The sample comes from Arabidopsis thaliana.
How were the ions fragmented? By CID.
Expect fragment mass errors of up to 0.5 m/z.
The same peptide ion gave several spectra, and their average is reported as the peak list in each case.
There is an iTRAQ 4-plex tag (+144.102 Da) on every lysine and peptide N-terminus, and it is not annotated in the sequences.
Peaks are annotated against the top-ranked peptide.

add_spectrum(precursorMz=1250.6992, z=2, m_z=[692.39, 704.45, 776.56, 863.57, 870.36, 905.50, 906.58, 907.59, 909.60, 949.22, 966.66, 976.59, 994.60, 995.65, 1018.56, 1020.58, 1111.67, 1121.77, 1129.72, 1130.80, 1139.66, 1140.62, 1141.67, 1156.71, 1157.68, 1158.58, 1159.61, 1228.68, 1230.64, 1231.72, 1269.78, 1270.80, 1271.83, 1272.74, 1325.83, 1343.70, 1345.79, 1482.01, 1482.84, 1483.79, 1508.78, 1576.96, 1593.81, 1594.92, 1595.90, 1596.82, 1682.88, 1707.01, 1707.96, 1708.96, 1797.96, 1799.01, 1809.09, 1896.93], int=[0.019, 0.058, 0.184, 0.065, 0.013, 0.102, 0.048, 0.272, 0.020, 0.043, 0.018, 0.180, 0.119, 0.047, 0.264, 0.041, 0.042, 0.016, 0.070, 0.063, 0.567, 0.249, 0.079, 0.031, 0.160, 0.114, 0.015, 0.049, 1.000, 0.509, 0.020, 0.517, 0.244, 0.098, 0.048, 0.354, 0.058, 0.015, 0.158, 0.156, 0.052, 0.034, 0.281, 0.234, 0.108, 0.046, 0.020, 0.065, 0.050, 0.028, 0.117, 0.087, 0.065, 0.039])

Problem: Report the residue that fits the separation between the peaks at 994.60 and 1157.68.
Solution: The interval measures 163.08 and matches tyrosine (Y), residue mass 163.06.

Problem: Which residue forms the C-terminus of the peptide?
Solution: Lysine, i.e. K.

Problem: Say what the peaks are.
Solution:
- y7, 905.50
- y8 +L, 1018.56
- y10 +PD, 1230.64
- y11 +L, 1343.70
- y13 +SY, 1593.81
- y14 +L, 1707.01
- b5, 907.59
- b6 +S, 994.60
- b7 +Y, 1157.68
- b8 +L, 1270.80
- b10 +PD, 1482.84
- b12 +LS, 1682.88
- b13 +D, 1797.96
- b14 +V, 1896.93
- b14²⁺, 949.22
- y11-H2O, 1325.83
- y13-NH3, 1576.96
- b4-H2O, 776.56
- b6-H2O, 976.59
- b7-H2O, 1139.66
- a7, 1129.72
- y7 M+1, 906.58
- b6 M+1, 995.65
- b7 M+1, 1158.58
- y10 M+1, 1231.72
- b8 M+1, 1271.83
- b10 M+1, 1483.79
- y13 M+1, 1594.92
- y14 M+1, 1707.96
- b13 M+1, 1799.01

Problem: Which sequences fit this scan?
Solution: KFETLSYLPDLSDVELAK (confident)

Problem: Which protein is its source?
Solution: Ribulose bisphosphate carboxylase small subunit 2B, chloroplastic (RBCS-2B, P10797), residues 66 to 83; it is shared, with other genes numbering 1.

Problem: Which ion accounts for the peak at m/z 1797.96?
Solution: m/z 1797.96 is identified as b13, representing the first 13 residues (KFETLSYLPDLSD), charge 1+.

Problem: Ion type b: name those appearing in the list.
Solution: b5, b6, b7, b8, b10, b12, b13 and b14.

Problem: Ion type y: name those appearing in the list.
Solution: y7, y8, y10, y11, y13 and y14.